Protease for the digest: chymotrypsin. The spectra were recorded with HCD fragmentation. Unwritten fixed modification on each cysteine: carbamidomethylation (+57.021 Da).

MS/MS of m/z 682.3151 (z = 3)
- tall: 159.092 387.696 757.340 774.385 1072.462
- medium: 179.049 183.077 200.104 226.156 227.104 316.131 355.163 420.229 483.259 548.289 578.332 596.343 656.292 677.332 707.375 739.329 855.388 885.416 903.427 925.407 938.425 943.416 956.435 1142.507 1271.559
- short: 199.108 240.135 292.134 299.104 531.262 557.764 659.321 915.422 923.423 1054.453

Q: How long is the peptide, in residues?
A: It has 17 residues.

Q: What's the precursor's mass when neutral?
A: By the relation M = (m/z − 1.00728) × 3, M is 2043.923 Da.

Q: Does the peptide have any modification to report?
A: No.

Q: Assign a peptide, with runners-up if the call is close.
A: AQPKAEDDTWEPEQKLC
How sure: 99%

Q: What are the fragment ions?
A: 179.05 y1 +C; 292.13 y2 +L; 420.23 y3 +K; 548.29 y4 +Q; 677.33 y5 +E; 774.39 y6 +P; 387.70 y6++; 903.43 y7 +E; 923.42 y15++; 200.10 b2 +AQ; 855.39 b8; 956.44 b9 +T; 1142.51 b10 +W; 1271.56 b11 +E; 531.26 y4-NH3; 659.32 y5-H2O; 885.42 y7-H2O; 183.08 b2-NH3; 240.14 b5-NH3++; 938.43 b9-H2O; 199.11 int EP-CO; 226.16 int PK; 227.10 int EP; 316.13 int WE; 355.16 int PEQ; 483.26 int PEQK; 596.34 int PEQKL; 656.29 int PKAEDD; 159.09 imm. W

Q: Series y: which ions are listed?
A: y1, y2, y3, y4, y5, y6, y7 and y15.

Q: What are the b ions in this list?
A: b2, b8, b9, b10 and b11.

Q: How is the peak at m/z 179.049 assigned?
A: The peak at m/z 179.049 is the ion y1, which here means the last residue (C), charge 1+.